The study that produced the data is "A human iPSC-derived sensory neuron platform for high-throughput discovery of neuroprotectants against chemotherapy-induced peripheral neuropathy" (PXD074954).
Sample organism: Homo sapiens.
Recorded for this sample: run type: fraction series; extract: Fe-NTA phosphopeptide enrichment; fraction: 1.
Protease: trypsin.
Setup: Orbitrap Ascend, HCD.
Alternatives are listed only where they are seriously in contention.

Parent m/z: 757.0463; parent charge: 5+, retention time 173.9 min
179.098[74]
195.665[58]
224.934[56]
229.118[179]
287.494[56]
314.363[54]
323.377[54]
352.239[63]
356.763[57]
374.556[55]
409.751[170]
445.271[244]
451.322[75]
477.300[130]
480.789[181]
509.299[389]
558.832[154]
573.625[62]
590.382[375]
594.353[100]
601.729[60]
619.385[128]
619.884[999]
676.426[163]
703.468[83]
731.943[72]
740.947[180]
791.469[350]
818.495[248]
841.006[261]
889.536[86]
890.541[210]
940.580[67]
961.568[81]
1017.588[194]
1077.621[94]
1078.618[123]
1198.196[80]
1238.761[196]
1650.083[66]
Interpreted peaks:
229.118,internal LD
451.322,y1
477.300,b2
590.382,b3
619.884,y5++
676.426,y6++
703.468,b4
731.943,y7-H2O++
740.947,y7++
791.469,y8++
818.495,b5
841.006,y9++
889.536,b6
890.541,y10++
1017.588,b8
1238.761,y5
Likeliest peptide: [+304.2071]-TALLDAAGVASLLTTAEVVVTEIPK[+304.2071]EEK[+304.2071] (prob. 90%)
Modifications: a TMTpro tag on the N-terminus, a TMTpro tag on K25 and a TMTpro tag on K28
Monoisotopic mass: 3780.1958 Da
Share of listed intensity explained: 60%
Bonds covered: 13 of 27
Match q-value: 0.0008
Protein match: 60 kDa heat shock protein, mitochondrial (HSPD1, P10809)